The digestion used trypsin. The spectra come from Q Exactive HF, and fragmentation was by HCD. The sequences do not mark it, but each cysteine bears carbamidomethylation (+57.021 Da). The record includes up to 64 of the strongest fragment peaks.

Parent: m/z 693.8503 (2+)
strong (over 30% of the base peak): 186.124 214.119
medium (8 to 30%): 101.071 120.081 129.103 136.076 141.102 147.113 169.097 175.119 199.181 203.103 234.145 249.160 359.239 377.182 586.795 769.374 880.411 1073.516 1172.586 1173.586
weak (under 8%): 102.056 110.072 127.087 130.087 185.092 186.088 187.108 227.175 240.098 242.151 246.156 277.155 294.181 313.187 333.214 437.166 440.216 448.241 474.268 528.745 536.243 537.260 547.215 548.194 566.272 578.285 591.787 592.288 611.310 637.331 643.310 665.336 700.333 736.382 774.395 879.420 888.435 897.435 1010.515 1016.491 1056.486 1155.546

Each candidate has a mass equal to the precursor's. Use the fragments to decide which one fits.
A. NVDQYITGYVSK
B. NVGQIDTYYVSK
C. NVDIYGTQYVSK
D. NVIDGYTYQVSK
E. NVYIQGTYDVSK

Selected: E, NVYIQGTYDVSK. The number of matched b and y ions is 5 for A, 5 for B, 5 for C, 6 for D and 11 for E.

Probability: 99%
Annotated peaks:
* 101.071 = immonium Q
* 129.103 = y1-18
* 130.087 = y1-17
* 136.076 = immonium Y
* 147.113 = y1
* 169.097 = internal-VS-18
* 186.088 = internal-QG
* 186.124 = a2
* 187.108 = internal-VS
* 214.119 = b2
* 234.145 = y2
* 242.151 = internal-IQ
* 249.160 = internal-YI-28
* 277.155 = internal-YI
* 333.214 = y3
* 377.182 = b3
* 437.166 = internal-GTYD
* 440.216 = y8-18^2+
* 448.241 = y4
* 578.285 = y10-18^2+
* 611.310 = y5
* 769.374 = y7
* 879.420 = y8-18
* 880.411 = y8-17
* 897.435 = y8
* 1010.515 = y9
* 1173.586 = y10